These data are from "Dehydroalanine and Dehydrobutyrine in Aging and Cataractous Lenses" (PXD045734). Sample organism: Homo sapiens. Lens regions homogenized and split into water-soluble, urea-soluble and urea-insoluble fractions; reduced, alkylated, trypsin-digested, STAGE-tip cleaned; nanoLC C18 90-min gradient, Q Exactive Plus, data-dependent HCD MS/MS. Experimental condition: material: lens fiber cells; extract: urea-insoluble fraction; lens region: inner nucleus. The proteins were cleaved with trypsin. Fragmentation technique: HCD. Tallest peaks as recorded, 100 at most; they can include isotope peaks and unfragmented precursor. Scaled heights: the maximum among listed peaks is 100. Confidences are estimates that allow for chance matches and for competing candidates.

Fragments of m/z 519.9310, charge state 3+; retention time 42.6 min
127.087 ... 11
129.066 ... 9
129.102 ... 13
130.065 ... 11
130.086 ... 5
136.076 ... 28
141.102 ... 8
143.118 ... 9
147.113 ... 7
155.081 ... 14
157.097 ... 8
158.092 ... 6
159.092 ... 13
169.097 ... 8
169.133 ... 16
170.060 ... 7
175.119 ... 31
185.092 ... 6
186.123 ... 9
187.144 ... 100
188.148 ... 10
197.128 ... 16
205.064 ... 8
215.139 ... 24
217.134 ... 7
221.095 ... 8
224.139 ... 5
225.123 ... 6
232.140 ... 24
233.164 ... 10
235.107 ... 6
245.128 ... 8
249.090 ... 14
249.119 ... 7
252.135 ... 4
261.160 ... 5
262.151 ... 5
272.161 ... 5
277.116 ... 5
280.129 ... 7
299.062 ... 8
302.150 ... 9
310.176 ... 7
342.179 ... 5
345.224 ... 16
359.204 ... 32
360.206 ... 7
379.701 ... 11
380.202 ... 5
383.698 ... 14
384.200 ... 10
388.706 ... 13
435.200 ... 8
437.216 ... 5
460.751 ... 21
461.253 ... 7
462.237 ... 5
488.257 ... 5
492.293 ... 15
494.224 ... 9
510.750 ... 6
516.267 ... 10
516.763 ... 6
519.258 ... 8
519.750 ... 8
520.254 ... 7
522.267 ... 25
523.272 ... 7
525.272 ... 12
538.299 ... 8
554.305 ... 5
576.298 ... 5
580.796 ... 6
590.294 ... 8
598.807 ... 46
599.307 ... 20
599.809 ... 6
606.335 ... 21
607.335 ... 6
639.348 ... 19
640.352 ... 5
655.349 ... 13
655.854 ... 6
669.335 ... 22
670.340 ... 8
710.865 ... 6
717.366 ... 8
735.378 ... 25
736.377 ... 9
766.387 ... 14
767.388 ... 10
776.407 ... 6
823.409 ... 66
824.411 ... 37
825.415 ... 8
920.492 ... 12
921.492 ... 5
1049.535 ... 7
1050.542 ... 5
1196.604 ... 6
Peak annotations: 175.119 y1, 232.140 y2, 345.224 y3, 492.293 y4, 606.335 y5, 735.378 y6, 920.492 y7, 460.751 y7^2, 1049.535 y8, 525.272 y8^2, 1196.604 y9, 598.807 y9^2, 655.349 y10^2, 249.090 b2, 823.409 b6, 158.092 y1-NH3, 717.366 y6-H2O, 516.267 y8-H2O^2, 590.294 y9-NH3^2, 185.092 b2-CH4SO, 221.095 a2, 462.237 internal FEK(cam), 461.253 y7^2 M+1, 516.763 y8-H2O^2 M+1, 599.307 y9^2 M+1, 599.809 y9^2 M+2, 607.335 y5 M+1, 655.854 y10^2 M+1, 736.377 y6 M+1, 824.411 b6 M+1, 825.415 b6 M+2, 921.492 y7 M+1, 1050.542 y8 M+1
First choice: M(ox)TIFEK(cam)ENFIGR
Chance of being right: 90%
Other possibilities: none
Calculated monoisotopic mass: 1556.7657 Da; Precursor error: +3.5 ppm; Intensity explained: 40%; Bond coverage: 10 of 11; Source protein: Beta-crystallin A3 (CRYBA1, P05813); Order not shown by the fragments: M1-T2